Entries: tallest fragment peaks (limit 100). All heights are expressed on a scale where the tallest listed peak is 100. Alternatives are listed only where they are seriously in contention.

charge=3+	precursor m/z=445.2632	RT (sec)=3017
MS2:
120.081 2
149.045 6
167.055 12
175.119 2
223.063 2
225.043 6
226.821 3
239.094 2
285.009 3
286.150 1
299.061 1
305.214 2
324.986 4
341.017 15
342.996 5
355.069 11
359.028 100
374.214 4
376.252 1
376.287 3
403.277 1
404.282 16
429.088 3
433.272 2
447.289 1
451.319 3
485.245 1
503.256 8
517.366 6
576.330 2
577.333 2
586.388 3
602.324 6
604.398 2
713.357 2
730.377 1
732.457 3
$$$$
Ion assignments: 175.119: y1 +R; 374.214: y3 +AQ; 503.256: y4 +E; 602.324: y5 +V; 730.377: y6 +Q; 404.282: b1 +(+304.21)-V; 517.366: b2 +I; 604.398: b3 +S; 732.457: b4 +Q; 286.150: y2-NH3; 485.245: y4-H2O; 713.357: y6-NH3; 586.388: b3-H2O; 376.287: a1; 305.214: intact tag
Top candidate: (+304.21)-VISQVEAQR
Confidence: 99%
Modifications: a TMTpro tag on the N-terminus
Molecular formula: C51[13C]7H101N15[15N]2O18
Monoisotopic mass: 1332.7686 Da
Error: -0.6 ppm
Bond coverage: 7 of 8
Neutral mass: 1332.768 Da

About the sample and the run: The digestion used trypsin. Recorded on Orbitrap Fusion Lumos.